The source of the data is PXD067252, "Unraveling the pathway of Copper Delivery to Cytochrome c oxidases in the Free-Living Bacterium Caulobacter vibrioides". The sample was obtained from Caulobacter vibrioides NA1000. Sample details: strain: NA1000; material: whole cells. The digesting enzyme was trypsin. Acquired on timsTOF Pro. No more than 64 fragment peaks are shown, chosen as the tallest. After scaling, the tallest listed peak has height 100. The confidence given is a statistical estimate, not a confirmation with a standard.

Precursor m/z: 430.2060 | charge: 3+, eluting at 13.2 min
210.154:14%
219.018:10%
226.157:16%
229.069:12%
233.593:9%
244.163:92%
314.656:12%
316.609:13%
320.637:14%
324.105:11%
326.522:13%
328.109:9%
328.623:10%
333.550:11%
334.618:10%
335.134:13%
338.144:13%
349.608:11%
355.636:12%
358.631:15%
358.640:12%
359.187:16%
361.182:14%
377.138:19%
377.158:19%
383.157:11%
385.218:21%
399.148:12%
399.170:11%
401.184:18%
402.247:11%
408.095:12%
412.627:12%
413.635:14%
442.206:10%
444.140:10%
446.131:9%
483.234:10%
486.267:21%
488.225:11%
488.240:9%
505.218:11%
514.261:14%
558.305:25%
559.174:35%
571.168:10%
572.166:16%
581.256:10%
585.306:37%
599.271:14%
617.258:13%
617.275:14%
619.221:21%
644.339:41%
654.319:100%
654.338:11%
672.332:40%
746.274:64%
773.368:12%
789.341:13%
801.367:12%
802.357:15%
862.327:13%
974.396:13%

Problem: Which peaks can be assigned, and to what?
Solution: 244.16 -> y2 +PK, 359.19 -> y3 +D, 488.24 -> y4 +E, 617.28 -> y5 +E, 585.31 -> b5, 672.33 -> b6 +S, 801.37 -> b7 +E, 401.18 -> b7²⁺, 599.27 -> y5-H2O, 654.32 -> b6-H2O, 385.22 -> int(LRD), 514.26 -> int(LRDE)

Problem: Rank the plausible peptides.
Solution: ALRDESEEDPK
Probability: 0.99

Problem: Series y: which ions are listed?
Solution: y2, y3, y4 and y5.

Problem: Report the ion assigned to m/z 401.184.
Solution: m/z 401.184, ion b7²⁺, the first 7 residues (ALRDESE), charge 2+.

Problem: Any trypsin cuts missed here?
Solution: 1, C-terminal to R3.